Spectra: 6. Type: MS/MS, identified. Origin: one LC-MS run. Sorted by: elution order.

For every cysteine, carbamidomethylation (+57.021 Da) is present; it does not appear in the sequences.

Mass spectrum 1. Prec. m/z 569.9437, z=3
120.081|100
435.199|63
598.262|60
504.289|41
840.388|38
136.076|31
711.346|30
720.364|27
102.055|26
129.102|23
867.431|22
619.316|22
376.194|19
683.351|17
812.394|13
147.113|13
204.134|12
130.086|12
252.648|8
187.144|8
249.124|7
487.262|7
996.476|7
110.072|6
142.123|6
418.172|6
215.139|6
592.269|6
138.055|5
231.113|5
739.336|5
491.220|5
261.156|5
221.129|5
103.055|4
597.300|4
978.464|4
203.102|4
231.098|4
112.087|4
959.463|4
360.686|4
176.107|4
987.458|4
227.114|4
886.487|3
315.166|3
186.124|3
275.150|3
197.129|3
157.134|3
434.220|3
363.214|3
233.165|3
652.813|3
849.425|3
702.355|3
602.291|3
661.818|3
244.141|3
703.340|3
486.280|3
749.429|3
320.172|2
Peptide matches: {"RYDYLEFTDSRGGK as its M+1 isotope": "99%"}
Intensity explained: 84%
Labelled peaks: 147.113 -> y(1), 204.134 -> y(2), 261.156 -> y(3), 504.289 -> y(5), 252.648 -> y(5)^2, 619.316 -> y(6), 720.364 -> y(7), 360.686 -> y(7)^2, 867.431 -> y(8), 434.220 -> y(8)^2, 996.476 -> y(9), 320.172 -> b(2), 435.199 -> b(3), 598.262 -> b(4), 711.346 -> b(5), 840.388 -> b(6), 987.458 -> b(7), 129.102 -> y(1)-H2O, 130.086 -> y(1)-NH3, 186.124 -> y(2)-H2O, 486.280 -> y(5)-H2O, 487.262 -> y(5)-NH3, 602.291 -> y(6)-NH3, 702.355 -> y(7)-H2O, 703.340 -> y(7)-NH3, 849.425 -> y(8)-H2O, 978.464 -> y(9)-H2O, 418.172 -> b(3)-NH3, 683.351 -> a(5), 812.394 -> a(6), 959.463 -> a(7), 221.129 -> FT-CO internal, 231.113 -> FT-H2O internal, 244.141 -> SR internal, 249.124 -> FT internal, 102.055 -> Imm-E, 112.087 -> Imm-R-NH3, 120.081 -> Imm-F, 136.076 -> Imm-Y

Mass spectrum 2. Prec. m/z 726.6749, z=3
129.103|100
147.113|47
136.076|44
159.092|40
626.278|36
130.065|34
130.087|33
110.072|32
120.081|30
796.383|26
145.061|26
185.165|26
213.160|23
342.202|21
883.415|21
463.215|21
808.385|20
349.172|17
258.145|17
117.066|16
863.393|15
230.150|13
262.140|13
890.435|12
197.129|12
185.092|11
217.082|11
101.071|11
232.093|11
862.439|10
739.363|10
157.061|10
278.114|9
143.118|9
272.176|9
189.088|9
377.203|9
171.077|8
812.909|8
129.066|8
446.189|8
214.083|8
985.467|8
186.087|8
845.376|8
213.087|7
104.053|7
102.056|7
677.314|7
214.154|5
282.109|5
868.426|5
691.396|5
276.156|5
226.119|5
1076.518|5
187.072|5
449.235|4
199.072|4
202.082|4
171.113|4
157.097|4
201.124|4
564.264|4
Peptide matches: {"SGSSETKWIDTTSGIYNSDK as its M+2 isotope": "99%"}
Intensity explained: 62%
Labelled peaks: 147.113 -> y(1), 262.140 -> y(2), 349.172 -> y(3), 463.215 -> y(4), 626.278 -> y(5), 739.363 -> y(6), 796.383 -> y(7), 883.415 -> y(8), 145.061 -> b(2), 232.093 -> b(3), 677.314 -> b(7), 863.393 -> b(8), 129.103 -> y(1)-H2O, 130.087 -> y(1)-NH3, 446.189 -> y(4)-NH3, 214.083 -> b(3)-H2O, 845.376 -> b(8)-H2O, 117.066 -> a(2), 143.118 -> GI-CO internal, 171.077 -> TS-H2O internal, 171.113 -> GI internal, 189.088 -> TS internal, 199.072 -> SE-H2O internal, 202.082 -> NS internal, 217.082 -> SE internal, 230.150 -> TK internal, 258.145 -> SGI internal, 278.114 -> YN internal, 102.056 -> Imm-E, 136.076 -> Imm-Y, 159.092 -> Imm-W

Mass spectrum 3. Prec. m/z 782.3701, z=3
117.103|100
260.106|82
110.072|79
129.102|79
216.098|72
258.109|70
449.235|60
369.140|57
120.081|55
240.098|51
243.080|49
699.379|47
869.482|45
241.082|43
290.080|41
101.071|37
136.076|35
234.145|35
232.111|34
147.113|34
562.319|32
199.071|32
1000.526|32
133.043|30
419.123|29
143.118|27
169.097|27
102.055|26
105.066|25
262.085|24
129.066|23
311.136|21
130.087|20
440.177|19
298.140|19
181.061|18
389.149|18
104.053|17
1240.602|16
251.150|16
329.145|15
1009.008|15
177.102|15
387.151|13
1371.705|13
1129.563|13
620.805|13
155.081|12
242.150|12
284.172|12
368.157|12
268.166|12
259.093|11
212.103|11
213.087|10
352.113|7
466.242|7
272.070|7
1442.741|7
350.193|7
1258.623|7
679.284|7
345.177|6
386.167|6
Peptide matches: {"VCEEQEQALQEMGLHLSQSK as its M+1 isotope": "98%"}
Intensity explained: 51%
Labelled peaks: 147.113 -> y(1), 234.145 -> y(2), 449.235 -> y(4), 562.319 -> y(5), 699.379 -> y(6), 350.193 -> y(6)^2, 869.482 -> y(8), 1000.526 -> y(9), 1129.563 -> y(10), 260.106 -> b(2), 389.149 -> b(3), 129.102 -> y(1)-H2O, 130.087 -> y(1)-NH3, 345.177 -> y(3)-NH3, 1240.602 -> y(11)-NH3, 620.805 -> y(11)-NH3^2, 232.111 -> a(2), 311.136 -> EQA-H2O internal, 329.145 -> EQA internal, 368.157 -> QEQ-H2O internal, 369.140 -> EEQ-H2O internal, 386.167 -> QEQ internal, 387.151 -> EEQ internal, 419.123 -> CEE internal, 466.242 -> HLSQ internal, 101.071 -> Imm-Q, 102.055 -> Imm-E, 104.053 -> Imm-M, 110.072 -> Imm-H, 133.043 -> Imm-C(cam)

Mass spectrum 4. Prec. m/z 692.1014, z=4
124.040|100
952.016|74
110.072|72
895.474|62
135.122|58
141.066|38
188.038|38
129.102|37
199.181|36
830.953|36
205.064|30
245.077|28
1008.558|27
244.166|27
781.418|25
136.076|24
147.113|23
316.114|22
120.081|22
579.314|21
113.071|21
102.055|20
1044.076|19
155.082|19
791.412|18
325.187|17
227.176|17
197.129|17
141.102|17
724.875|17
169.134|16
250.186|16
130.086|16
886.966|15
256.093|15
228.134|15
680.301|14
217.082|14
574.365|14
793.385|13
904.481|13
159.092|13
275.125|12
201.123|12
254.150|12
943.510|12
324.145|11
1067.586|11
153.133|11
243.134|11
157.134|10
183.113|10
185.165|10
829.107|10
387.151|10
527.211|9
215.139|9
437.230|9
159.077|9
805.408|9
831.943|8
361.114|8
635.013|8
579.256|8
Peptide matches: {"GM[+15.9949]GTDEAAIIEVLSSRTSEERQQIK as its M+1 isotope": "90%"}
Intensity explained: 36%
Labelled peaks: 147.113 -> y(1), 724.875 -> y(12)^2, 781.418 -> y(13)^2, 830.953 -> y(14)^2, 895.474 -> y(15)^2, 952.016 -> y(16)^2, 635.013 -> y(16)^3, 1008.558 -> y(17)^2, 1044.076 -> y(18)^2, 205.064 -> b(2), 129.102 -> y(1)-H2O, 130.086 -> y(1)-NH3, 886.966 -> y(15)-NH3^2, 943.510 -> y(16)-NH3^2, 141.066 -> b(2)-CH4SO, 316.114 -> DEA internal, 387.151 -> DEAA internal, 102.055 -> Imm-E

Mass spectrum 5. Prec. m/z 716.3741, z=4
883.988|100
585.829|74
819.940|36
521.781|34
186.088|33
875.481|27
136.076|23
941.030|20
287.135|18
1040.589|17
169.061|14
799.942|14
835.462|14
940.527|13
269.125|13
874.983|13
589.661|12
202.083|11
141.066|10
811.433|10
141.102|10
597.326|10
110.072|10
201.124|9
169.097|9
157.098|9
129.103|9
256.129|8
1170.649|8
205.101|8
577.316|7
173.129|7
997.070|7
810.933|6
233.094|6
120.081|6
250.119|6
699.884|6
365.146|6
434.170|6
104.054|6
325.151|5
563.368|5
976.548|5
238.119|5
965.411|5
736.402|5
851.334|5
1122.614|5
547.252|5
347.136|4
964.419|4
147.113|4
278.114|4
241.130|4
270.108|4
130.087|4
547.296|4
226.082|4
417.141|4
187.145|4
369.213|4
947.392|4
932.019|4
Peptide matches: {"ANTMSNYSLLPASLLDHRQGEFLRK as its M+1 isotope": "99%"}
Intensity explained: 80%
Labelled peaks: 147.113 -> y(1), 563.368 -> y(4), 1170.649 -> y(9), 585.829 -> y(9)^2, 699.884 -> y(11)^2, 799.942 -> y(13)^2, 835.462 -> y(14)^2, 883.988 -> y(15)^2, 589.661 -> y(15)^3, 940.527 -> y(16)^2, 997.070 -> y(17)^2, 1040.589 -> y(18)^2, 186.088 -> b(2), 287.135 -> b(3), 129.103 -> y(1)-H2O, 130.087 -> y(1)-NH3, 577.316 -> y(9)-NH3^2, 874.983 -> y(15)-H2O^2, 875.481 -> y(15)-NH3^2, 932.019 -> y(16)-NH3^2, 169.061 -> b(2)-NH3, 269.125 -> b(3)-H2O, 270.108 -> b(3)-NH3, 851.334 -> b(8)-H2O, 964.419 -> b(9)-H2O, 965.411 -> b(9)-NH3, 141.102 -> PA-CO internal, 169.097 -> PA internal, 173.129 -> SL-CO internal, 201.124 -> SL internal, 202.083 -> SN internal, 205.101 -> TM-CO internal, 233.094 -> TM internal, 238.119 -> PAS-H2O internal, 250.119 -> NY-CO internal, 256.129 -> PAS internal, 278.114 -> NY internal, 347.136 -> NTM internal, 365.146 -> SNY internal, 369.213 -> LPAS internal, 434.170 -> NTMS internal, 597.326 -> PASLLD internal, 104.054 -> Imm-M, 110.072 -> Imm-H, 120.081 -> Imm-F, 136.076 -> Imm-Y, 941.030 -> y(16)^2+i

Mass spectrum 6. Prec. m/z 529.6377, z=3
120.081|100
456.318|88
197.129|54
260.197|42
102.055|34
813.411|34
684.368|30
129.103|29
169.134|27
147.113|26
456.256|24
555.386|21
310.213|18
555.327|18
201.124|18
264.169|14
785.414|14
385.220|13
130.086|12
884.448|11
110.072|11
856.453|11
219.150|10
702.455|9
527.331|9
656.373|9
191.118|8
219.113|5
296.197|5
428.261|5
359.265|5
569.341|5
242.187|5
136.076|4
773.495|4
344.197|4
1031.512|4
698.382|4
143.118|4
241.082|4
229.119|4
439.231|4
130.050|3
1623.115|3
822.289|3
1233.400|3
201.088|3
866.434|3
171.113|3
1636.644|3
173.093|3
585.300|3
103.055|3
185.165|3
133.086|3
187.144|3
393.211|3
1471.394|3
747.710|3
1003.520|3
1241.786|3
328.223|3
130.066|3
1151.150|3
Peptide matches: {"DLRAVEEAFVPVIK as its M+1 isotope": "99%"}
Intensity explained: 88%
Labelled peaks: 147.113 -> y(1), 260.197 -> y(2), 359.265 -> y(3), 456.318 -> y(4), 555.386 -> y(5), 702.455 -> y(6), 773.495 -> y(7), 229.119 -> b(2), 385.220 -> b(3), 456.256 -> b(4), 555.327 -> b(5), 684.368 -> b(6), 813.411 -> b(7), 884.448 -> b(8), 1031.512 -> b(9), 129.103 -> y(1)-H2O, 130.086 -> y(1)-NH3, 242.187 -> y(2)-H2O, 439.231 -> b(4)-NH3, 866.434 -> b(8)-H2O, 201.124 -> a(2), 428.261 -> a(4), 527.331 -> a(5), 656.373 -> a(6), 785.414 -> a(7), 856.453 -> a(8), 1003.520 -> a(9), 143.118 -> AV-CO internal, 169.134 -> VP-CO internal, 171.113 -> AV internal, 173.093 -> EA-CO internal, 191.118 -> AF-CO internal, 197.129 -> VP internal, 201.088 -> EA internal, 219.113 -> AF internal, 296.197 -> VPV internal, 310.213 -> PVI internal, 344.197 -> FVP internal, 102.055 -> Imm-E, 120.081 -> Imm-F

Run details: The specimen is from Mus musculus. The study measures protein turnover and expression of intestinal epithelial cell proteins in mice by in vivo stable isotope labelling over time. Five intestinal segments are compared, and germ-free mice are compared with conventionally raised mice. Recorded for this sample: fraction: SAX fraction pH 3. Protein cleavage by trypsin. For these spectra the fragmentation method was HCD.